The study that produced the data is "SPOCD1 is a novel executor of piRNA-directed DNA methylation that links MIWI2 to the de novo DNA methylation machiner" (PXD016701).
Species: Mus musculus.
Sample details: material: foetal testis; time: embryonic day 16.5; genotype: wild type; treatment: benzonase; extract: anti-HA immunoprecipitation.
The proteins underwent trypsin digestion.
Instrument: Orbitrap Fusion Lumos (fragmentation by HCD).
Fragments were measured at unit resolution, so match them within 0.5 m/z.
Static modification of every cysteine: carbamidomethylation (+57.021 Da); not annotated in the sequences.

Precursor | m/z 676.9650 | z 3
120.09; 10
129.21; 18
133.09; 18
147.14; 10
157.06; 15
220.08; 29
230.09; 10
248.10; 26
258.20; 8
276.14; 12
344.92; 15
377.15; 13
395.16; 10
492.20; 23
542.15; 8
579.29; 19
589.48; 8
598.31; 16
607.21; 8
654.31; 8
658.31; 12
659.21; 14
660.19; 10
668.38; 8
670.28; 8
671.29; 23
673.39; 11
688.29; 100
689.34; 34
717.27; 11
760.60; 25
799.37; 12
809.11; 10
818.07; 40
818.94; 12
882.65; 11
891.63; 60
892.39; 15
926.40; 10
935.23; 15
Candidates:
* CSFDSSKEGNTQPVSEEK (prob. 99%)
Calculated monoisotopic mass: 2027.8742 Da
Explained intensity: 72%
Source protein: ATPase family gene 2 protein homolog A (Afg2a, Q3UMC0)
Protein's organism: Mus musculus
Marked peaks: y(6) = 688.29, y(16)(2+) = 891.63, y(15)(2+) = 818.07, y(6)+i = 689.34, a(2) = 220.08, b(2) = 248.10, y(14)(2+) or b(14)-H2O(2+) = 760.60, y(4) = 492.20, a(1) = 133.09, b(11)-H2O(2+) = 598.31, y(6)(2+) = 344.92, y(17)(2+) = 935.23, b(3)-H2O = 377.15, y(7)-NH3 = 799.37, y(2) = 276.14, y(12)(2+) = 673.39, y(13)(2+) = 717.27, b(2)-H2O = 230.09, immonium F = 120.09, y(1) = 147.14, b(3) = 395.16, y(2)-H2O = 258.20, b(11)(2+) = 607.21, y(6)-H2O = 670.28